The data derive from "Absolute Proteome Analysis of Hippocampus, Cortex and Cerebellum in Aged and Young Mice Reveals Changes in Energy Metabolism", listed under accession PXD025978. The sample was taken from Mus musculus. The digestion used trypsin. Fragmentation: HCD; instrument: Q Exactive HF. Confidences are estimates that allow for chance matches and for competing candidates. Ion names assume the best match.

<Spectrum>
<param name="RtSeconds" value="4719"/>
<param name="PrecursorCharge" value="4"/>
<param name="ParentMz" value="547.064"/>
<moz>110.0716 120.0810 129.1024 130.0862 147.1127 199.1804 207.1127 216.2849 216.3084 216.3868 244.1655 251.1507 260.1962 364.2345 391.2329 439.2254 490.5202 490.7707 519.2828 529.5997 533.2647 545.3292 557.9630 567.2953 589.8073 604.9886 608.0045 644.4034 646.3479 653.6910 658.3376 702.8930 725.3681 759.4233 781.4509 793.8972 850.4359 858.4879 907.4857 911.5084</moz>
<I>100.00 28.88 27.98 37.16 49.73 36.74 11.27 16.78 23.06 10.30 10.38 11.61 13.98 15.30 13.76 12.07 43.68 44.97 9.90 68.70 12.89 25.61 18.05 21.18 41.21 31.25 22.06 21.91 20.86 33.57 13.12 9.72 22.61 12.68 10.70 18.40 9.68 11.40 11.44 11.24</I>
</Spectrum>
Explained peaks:
147.11  y1 +K
260.20  y2 +I
545.33  y5 +GDI
644.40  y6 +V
781.45  y7 +H
391.23  y7²⁺
911.51  y17²⁺
608.00  y17³⁺
653.69  y18³⁺ +H
490.52  y18⁴⁺
364.23  b3 +ILH
589.81  b11²⁺
646.35  b12²⁺ +L
702.89  b13²⁺ +L
604.99  b17³⁺
129.10  y1-H2O
130.09  y1-NH3
199.18  a2
251.15  int LH
110.07  immonium H
490.77  y18⁴⁺ isotope
Sequence: ILHGGMIDRQGLLHVGDIIK [0.99]
Mods: none; Calculated mass: 2184.2201 Da; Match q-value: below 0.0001; Neutral mass: 2184.227 Da; Residues the ladder does not order: G4-G11, G16-D17